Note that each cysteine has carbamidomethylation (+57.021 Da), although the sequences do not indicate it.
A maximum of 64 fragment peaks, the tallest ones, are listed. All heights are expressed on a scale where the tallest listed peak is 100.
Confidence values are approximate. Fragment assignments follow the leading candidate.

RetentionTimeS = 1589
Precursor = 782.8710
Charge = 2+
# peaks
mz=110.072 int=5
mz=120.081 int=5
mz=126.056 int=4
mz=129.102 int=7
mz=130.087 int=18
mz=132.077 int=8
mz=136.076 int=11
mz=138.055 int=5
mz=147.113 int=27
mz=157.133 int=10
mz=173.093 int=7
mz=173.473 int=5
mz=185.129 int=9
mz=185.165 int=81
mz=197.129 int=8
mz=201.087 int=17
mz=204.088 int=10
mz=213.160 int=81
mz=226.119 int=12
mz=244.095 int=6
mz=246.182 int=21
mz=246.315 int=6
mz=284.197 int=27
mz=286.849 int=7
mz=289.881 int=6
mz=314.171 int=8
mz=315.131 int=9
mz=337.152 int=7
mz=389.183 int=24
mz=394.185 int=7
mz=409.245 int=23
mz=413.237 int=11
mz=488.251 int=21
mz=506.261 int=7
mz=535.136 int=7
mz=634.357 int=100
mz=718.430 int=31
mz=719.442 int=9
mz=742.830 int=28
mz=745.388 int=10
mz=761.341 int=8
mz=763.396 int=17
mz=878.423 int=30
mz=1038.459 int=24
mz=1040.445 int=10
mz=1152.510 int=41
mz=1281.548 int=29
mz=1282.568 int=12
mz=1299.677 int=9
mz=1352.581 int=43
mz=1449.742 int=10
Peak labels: y1 +K 147.113, y2 +V 246.182, y3 +Y 409.245, y5 +PQ 634.357, y6 +E 763.396, y7 +D 878.423, y8 +C 1038.459, y9 +N 1152.510, y10 +E 1281.548, y11 +A 1352.581, b2 +VL 213.160, b3 +A 284.197, b4 +E 413.237, y1-H2O 129.102, y1-NH3 130.087, y6-H2O 745.388, a2 185.165, internal-LA-CO 157.133, internal-AE-CO 173.093, internal-LA 185.129, internal-AE 201.087, internal-PQ 226.119, internal-EN 244.095, internal-LAE 314.171, internal-AEN 315.131, internal-PQY 389.183, internal-PQYV 488.251, immonium Y 136.076
Best match: VLAENCDEPQYVK [99%]
Formula: C67H105N17O24S
Bond coverage: 10 of 12
Order not shown by the fragments: V1-L2, P9-Q10

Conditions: Enzyme used for proteolysis: trypsin. Acquired with HCD fragmentation.